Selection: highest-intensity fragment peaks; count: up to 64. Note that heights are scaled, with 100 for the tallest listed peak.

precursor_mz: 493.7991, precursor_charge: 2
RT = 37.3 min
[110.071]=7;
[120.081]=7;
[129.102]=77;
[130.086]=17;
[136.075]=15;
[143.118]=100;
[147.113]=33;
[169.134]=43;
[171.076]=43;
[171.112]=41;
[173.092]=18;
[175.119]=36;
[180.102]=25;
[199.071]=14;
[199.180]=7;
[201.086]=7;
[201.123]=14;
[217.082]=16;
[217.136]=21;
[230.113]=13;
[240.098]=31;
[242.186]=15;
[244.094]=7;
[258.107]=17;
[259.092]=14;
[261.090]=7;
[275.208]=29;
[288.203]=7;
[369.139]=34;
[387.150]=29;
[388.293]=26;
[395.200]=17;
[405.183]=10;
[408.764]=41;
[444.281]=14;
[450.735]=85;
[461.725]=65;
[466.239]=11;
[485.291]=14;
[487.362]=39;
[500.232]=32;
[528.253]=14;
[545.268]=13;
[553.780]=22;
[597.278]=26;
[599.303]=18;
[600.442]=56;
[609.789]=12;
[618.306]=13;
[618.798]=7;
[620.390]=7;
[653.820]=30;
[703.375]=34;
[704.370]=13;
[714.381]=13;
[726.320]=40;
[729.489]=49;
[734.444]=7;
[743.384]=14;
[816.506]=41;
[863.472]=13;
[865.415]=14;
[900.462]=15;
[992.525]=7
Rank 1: [+42.0106]-GASEIVLKK
Confidence: 99%
Other contenders: none
Modified residues: acetylation on the N-terminus | Molecular formula: C44H79N11O14 | Theoretical neutral mass: 985.5808 Da | Precursor mass error: +2.9 ppm | Matched intensity: 41% | Cleavages seen: 8 of 8 | Neutral mass: 985.584 Da
Fragment ions:
* 129.102 = y1-H2O
* 130.086 = y1-NH3
* 147.113 = y1
* 171.076 = b2
* 230.113 = a3
* 240.098 = b3-H2O
* 258.107 = b3
* 275.208 = y2
* 369.139 = b4-H2O
* 387.150 = b4
* 388.293 = y3
* 408.764 = y7²⁺
* 444.281 = y8²⁺
* 485.291 = parent-NH3²⁺
* 487.362 = y4
* 500.232 = b5
* 599.303 = b6
* 600.442 = y5
* 729.489 = y6
* 816.506 = y7

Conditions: Sampled organism(s): Homo sapiens. The sample was digested using trypsin. Fragmentation = HCD.